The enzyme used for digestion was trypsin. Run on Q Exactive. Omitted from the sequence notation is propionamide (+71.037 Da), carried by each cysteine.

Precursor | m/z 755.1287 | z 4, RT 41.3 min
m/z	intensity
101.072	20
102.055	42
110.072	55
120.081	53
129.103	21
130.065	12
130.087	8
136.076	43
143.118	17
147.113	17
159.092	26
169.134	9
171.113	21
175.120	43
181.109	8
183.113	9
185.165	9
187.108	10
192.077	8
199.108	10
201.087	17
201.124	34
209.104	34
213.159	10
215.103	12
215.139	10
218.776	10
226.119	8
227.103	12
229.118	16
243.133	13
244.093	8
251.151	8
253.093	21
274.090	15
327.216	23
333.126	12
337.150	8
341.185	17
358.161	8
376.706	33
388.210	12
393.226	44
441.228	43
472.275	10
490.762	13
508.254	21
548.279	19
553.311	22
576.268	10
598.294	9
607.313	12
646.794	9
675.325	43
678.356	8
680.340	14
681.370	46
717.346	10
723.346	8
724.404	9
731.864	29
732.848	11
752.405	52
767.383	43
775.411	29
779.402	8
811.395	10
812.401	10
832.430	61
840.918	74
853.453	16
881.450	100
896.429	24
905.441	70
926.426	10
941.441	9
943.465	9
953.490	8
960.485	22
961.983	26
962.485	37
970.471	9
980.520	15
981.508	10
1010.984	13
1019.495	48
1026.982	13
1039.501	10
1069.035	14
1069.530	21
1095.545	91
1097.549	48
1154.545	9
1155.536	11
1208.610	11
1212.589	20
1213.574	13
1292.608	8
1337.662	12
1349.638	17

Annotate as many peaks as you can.
175.120 (y(1) +R); 393.226 (y(3) +FA); 508.254 (y(4) +D); 607.313 (y(5) +V); 678.356 (y(6) +A); 775.411 (y(7) +P); 388.210 (y(7)^2+); 832.430 (y(8) +G); 960.485 (y(9) +Q); 1097.549 (y(10) +H); 1212.589 (y(11) +D); 1349.638 (y(12) +H); 675.325 (y(12)^2+); 731.864 (y(13)^2+ +I); 767.383 (y(14)^2+ +A); 840.918 (y(15)^2+ +F); 905.441 (y(16)^2+ +E); 961.983 (y(17)^2+ +I); 1019.495 (y(18)^2+ +D); 1069.035 (y(19)^2+ +V); 171.113 (b(2) +AV); 327.216 (b(3) +R); 553.311 (b(5) +PE); 681.370 (b(6) +Q); 341.185 (b(6)^2+); 752.405 (b(7) +A); 376.706 (b(7)^2+); 881.450 (b(8) +E); 441.228 (b(8)^2+); 980.520 (b(9) +V); 490.762 (b(9)^2+); 1095.545 (b(10) +D); 548.279 (b(10)^2+); 1337.662 (b(12) +IE); 943.465 (y(9)-17); 723.346 (y(13)-17^2+); 896.429 (y(16)-18^2+); 1010.984 (y(18)-17^2+); 143.118 (a(2)); 853.453 (a(8)); 187.108 (int(VD-28)); 199.108 (int(PE-28)); 201.087 (int(AE)); 201.124 (int(EV-28)); 215.103 (int(VD)); 215.139 (int(IE-28)); 226.119 (int(GPA)); 227.103 (int(PE)); 229.118 (int(EV)); 243.133 (int(IE)); 251.151 (int(IH)); 253.093 (int(HD)); 358.161 (int(DIE)); 101.072 (Q immonium); 102.055 (E immonium); 110.072 (H immonium); 120.081 (F immonium); 962.485 (y(17)^2+ 13C); 1069.530 (y(19)^2+ 13C)

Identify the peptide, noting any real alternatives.
1. AVRPEQAEVDIEFAIHDHQGPAVDFAR, confident, 99%